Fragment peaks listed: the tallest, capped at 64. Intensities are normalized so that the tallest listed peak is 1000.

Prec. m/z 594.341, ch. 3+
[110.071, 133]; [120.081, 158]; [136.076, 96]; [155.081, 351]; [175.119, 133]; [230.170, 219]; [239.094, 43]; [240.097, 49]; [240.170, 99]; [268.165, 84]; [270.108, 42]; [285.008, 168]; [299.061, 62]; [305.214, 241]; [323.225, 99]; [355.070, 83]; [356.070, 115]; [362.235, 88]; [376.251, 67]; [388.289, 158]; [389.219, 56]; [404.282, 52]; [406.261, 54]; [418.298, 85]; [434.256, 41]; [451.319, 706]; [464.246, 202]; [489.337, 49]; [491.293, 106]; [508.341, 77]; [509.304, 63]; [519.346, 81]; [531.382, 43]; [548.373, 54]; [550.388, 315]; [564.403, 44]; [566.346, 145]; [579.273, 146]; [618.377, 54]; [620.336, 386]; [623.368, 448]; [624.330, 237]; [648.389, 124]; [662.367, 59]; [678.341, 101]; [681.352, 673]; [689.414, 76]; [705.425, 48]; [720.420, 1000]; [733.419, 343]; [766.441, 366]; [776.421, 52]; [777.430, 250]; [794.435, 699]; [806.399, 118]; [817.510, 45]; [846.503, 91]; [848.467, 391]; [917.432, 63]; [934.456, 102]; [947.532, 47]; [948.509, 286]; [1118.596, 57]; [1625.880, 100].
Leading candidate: (tmtpro)-GFDGLPGLPGDK(tmtpro) (99%)
Modifications: a TMTpro tag on the N-terminus and a TMTpro tag on K12 | Formula: C69[13C]14H131N15[15N]4O23 | Share of listed intensity explained: 52% | Cleavages seen: 10 of 11 | From protein: Collagen alpha-1(XI) chain (Col11a1, Q61245) | Order not shown by the fragments: P6-G7
Interpreted peaks:
- 120.081: F immonium
- 155.081: int. PG
- 268.165: int. GLP
- 270.108: int. PGD
- 305.214: whole tag
- 362.235: b1
- 451.319: y1
- 491.293: b2-H2O
- 509.304: b2
- 566.346: y2
- 623.368: y3
- 624.330: b3
- 681.352: b4
- 720.420: y4
- 766.441: a5
- 776.421: b5-H2O
- 794.435: b5
- 948.509: b7

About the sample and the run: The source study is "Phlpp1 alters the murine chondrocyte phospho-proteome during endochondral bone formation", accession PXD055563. Species of origin: Mus musculus. Sample details: material: chondrocytes; extract: total protein (unenriched); fraction: 09. Digestion of the proteins employed trypsin. For these measurements the instrument was Orbitrap Fusion Lumos.